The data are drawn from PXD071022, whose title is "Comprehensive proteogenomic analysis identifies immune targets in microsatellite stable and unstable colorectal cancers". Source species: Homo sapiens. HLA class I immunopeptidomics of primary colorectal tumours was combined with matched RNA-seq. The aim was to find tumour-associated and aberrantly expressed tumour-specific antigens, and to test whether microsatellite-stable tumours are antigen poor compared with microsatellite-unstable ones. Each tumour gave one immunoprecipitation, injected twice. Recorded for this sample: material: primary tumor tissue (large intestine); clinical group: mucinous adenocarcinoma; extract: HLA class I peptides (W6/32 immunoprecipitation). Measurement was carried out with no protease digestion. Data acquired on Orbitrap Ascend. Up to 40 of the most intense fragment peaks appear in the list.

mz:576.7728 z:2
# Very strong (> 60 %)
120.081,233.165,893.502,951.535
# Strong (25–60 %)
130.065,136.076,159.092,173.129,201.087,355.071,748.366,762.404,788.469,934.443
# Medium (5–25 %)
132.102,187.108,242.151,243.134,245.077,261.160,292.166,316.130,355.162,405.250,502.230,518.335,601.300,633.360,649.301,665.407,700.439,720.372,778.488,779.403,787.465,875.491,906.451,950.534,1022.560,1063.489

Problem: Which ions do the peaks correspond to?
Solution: 120.08 (F immonium) | 159.09 (W immonium) | 201.09 (y2-H2O) | 355.16 (int(PQE)) | 502.23 (b4) | 601.30 (int(PQEFV)) | 649.30 (b5) | 720.37 (a6) | 748.37 (b6) | 906.45 (a7) | 934.44 (b7) | 1063.49 (b8)

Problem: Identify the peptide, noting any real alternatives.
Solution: FPQEFVWEA
ID confidence: 95%
Likely interfering peptide: FLYKIIDEL/2 at m/z 577.33, with 132.10 (y1) | 261.16 (b2) | 665.41 (b5) | 778.49 (b6) | 893.50 (y7) | 1022.56 (b8)